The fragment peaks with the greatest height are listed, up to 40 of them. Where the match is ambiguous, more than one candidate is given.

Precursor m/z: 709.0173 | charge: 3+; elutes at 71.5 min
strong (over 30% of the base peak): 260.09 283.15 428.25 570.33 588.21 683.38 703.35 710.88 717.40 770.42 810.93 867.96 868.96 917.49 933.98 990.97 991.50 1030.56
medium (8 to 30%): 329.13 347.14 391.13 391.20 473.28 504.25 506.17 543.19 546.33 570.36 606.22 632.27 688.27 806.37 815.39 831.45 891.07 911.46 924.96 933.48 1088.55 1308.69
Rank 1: (+57.02)-SDMNTVLNYIFSHAQVTK (confidence 70%)
Measured neutral mass: 2124.030 Da
Identified fragments: b2 = 260.09; internal MNT-H2O = 329.13; internal MNT = 347.14; b3 = 391.13; internal LNY = 391.20; y5 = 546.33; b5-H2O = 588.21; b5 = 606.22; y6 = 683.38; b6-NH3 = 688.27; prec-NH3+++ = 703.35; y12++ = 710.88; y7 = 770.42; y14++ = 810.93; y15++ = 867.96; y8 = 917.49; y16-NH3++ = 924.96; y16++ = 933.48; y9 = 1030.56

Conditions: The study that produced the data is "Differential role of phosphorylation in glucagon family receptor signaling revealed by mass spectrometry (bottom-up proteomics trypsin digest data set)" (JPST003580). Taxonomy: Homo sapiens. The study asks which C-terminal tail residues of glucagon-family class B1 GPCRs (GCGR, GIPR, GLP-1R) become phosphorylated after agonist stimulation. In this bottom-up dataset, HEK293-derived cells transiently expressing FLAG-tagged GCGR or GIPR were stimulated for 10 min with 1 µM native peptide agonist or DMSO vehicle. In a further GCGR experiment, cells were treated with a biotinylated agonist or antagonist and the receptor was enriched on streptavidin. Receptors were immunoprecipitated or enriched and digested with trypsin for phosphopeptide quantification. The sample: strain: FreeStyle 293-F; material: cells; treatment: biotinylated GCGR agonist; dose: 1 µM; time: 10 min. Cleaved with trypsin.